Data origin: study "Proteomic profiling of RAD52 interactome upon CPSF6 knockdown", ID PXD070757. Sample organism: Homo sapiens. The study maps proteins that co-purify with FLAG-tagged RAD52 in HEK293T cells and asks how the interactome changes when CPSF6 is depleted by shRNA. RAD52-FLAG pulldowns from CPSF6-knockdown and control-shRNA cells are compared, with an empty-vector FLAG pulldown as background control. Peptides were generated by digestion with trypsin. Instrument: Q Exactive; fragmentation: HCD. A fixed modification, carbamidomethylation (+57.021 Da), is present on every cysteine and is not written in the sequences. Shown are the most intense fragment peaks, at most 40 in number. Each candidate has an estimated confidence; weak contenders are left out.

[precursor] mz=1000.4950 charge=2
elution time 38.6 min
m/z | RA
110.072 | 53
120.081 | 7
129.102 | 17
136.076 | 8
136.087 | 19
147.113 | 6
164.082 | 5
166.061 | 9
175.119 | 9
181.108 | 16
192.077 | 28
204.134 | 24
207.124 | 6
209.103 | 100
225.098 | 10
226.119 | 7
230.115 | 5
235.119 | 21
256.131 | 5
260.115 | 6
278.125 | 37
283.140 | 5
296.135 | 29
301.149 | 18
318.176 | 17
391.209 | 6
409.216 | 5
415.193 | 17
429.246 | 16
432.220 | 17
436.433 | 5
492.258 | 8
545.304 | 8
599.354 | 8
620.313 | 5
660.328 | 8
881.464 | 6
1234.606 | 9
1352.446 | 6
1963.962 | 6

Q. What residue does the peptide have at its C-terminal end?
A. Lysine, K.

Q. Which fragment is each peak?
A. y1 (147.113) | y2 (204.134) | y3 (318.176) | y4 (432.220) | y5 (545.304) | y6 (660.328) | y11 (1234.606) | b2 (209.103) | b3 (296.135) | b4 (409.216) | y1-18 (129.102) | y3-17 (301.149) | y4-17 (415.193) | b3-18 (278.125) | b4-18 (391.209) | b5-18 (492.258) | b6-18 (620.313) | a2 (181.108) | int(HS) (225.098) | int(TQ) (230.115) | imm(H) (110.072) | imm(F) (120.081)

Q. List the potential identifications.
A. AHSITQQNVDFVDLNNGK [99%]